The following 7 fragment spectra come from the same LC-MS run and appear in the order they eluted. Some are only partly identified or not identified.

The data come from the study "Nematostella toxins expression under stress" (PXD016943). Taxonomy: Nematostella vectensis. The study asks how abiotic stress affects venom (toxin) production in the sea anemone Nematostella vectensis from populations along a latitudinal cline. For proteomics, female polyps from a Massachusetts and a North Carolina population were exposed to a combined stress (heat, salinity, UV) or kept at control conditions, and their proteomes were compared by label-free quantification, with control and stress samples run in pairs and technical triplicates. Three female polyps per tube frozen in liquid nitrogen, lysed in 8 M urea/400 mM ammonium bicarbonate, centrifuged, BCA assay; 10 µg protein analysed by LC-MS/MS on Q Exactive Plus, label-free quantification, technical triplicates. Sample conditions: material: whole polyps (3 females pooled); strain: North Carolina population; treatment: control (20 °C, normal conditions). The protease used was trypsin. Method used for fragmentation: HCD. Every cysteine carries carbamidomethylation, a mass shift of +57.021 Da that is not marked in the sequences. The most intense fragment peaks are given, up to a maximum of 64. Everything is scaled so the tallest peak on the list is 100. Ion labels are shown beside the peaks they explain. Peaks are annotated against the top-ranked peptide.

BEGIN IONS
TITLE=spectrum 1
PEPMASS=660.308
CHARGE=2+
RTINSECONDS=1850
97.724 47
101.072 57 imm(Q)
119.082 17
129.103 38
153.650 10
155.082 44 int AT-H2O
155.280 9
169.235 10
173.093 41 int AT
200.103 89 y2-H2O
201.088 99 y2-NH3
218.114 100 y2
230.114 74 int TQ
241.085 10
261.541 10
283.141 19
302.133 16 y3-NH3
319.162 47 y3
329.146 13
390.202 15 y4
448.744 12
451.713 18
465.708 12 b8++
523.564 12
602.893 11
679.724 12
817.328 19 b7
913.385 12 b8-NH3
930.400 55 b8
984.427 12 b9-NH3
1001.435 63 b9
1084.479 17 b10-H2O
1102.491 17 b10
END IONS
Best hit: NKDNQCGIATQA (0.90)

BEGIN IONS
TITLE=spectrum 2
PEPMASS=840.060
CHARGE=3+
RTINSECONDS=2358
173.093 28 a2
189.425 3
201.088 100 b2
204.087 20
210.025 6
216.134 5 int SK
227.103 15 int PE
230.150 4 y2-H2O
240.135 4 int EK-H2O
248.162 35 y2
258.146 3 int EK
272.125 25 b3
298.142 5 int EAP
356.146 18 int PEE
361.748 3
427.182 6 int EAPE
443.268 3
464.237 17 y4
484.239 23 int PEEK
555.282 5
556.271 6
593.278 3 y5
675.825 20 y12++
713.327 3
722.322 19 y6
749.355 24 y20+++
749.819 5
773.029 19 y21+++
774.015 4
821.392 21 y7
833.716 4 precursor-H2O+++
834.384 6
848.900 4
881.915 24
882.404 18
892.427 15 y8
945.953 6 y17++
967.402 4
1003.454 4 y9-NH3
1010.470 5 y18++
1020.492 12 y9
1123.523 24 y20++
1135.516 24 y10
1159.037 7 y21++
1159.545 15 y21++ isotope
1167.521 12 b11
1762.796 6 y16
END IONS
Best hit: AEAPEEKPAEDSKDQAVEESETK with an M+1 precursor (0.99)

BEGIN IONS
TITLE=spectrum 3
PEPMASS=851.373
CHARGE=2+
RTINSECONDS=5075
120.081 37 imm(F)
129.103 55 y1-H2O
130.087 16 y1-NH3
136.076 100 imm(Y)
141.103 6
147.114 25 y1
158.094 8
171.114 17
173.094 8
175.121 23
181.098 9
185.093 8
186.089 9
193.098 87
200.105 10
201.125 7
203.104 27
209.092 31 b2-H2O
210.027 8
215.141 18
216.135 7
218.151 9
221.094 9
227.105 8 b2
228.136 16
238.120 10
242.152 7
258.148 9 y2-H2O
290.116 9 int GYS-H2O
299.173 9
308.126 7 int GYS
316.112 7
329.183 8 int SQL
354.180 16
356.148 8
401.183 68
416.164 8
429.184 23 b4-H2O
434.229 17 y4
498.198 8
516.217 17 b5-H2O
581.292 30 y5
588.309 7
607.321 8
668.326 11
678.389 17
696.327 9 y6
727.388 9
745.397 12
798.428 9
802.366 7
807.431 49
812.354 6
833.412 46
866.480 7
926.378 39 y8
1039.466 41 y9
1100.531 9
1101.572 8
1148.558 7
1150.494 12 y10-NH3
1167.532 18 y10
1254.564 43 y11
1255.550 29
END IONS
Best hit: EPGYSQLDDDFGTEK with an M+1 precursor (0.99)

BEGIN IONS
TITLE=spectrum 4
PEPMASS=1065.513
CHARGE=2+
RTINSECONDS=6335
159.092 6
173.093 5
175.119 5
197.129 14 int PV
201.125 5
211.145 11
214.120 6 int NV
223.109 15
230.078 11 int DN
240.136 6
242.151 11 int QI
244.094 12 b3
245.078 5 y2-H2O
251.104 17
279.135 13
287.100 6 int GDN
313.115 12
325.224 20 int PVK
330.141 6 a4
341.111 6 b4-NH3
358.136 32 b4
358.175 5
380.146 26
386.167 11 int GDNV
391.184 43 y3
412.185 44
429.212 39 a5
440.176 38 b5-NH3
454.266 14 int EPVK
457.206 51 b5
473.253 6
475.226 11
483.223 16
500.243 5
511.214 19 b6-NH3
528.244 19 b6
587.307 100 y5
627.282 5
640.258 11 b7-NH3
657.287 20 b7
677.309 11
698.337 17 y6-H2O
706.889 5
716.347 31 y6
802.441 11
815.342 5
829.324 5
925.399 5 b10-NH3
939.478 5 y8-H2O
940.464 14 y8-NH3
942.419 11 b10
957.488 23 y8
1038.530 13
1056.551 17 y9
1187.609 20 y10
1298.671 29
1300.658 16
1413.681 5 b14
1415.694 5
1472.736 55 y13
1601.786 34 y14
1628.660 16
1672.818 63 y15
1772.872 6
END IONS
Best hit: AGDNVAEGDIMVQIEPVKED with an M+1 precursor (0.99)

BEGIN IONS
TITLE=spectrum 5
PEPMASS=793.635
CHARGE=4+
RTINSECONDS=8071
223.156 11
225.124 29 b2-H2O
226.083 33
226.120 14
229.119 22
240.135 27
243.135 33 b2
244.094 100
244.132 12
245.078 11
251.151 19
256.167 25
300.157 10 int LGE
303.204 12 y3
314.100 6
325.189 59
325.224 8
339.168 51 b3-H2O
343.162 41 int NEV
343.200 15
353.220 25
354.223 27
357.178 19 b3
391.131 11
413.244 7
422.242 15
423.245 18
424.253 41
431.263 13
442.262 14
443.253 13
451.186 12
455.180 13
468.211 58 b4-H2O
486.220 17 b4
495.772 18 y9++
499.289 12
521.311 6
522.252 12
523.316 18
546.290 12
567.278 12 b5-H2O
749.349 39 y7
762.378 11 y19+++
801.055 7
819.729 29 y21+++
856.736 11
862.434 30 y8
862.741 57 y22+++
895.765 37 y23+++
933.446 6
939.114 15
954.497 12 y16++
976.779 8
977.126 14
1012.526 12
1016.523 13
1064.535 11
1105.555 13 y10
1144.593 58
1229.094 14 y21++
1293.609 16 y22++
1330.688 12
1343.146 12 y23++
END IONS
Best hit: EINEVEGDFDDYRQEILDKLGEEMVGK with an M+1 precursor (0.90)

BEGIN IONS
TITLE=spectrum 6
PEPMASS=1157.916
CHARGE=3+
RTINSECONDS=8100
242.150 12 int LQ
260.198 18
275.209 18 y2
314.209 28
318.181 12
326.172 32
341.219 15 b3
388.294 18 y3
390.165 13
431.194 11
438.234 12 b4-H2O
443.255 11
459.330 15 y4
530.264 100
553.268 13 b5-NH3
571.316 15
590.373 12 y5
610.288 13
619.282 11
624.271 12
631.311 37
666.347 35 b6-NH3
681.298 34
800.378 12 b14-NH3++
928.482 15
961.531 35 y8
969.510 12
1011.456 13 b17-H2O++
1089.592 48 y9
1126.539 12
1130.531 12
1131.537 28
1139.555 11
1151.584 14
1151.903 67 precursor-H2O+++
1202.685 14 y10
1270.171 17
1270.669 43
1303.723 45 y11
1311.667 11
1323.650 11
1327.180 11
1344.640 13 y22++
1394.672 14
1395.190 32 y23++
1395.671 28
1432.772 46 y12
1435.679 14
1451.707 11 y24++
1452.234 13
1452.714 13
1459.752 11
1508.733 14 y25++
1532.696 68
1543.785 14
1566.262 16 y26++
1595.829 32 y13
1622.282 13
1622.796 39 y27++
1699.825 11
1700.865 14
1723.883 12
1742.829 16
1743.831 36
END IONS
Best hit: QVLDNLTMEKSDLEMQ[+0.9840]YETLQEELMALKK (0.40) or QVLDN[+0.9840]LTMEKSDLEMQYETLQEELMALKK (0.10) or QVLDNLTMEKSDLEMQYETLQEELMALKK with an M+1 precursor (0.10)

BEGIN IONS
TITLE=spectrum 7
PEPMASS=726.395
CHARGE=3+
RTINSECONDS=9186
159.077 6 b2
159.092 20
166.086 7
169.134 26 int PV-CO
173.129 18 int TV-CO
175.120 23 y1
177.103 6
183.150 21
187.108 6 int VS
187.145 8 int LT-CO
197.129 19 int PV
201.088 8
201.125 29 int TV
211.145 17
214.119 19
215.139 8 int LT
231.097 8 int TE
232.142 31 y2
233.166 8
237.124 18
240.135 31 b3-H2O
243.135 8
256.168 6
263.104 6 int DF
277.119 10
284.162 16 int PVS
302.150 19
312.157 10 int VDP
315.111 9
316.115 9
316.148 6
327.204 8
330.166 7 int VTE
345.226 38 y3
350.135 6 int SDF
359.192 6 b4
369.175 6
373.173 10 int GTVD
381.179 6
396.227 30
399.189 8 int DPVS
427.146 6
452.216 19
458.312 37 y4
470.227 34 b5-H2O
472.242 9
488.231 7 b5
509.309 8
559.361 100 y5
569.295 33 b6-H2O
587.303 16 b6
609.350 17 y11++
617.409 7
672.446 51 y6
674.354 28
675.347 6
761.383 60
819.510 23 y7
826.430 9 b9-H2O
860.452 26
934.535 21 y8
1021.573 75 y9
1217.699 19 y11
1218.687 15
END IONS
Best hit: GTVTEVGTVDPVSDFLTIIGR with an M+1 precursor (0.99)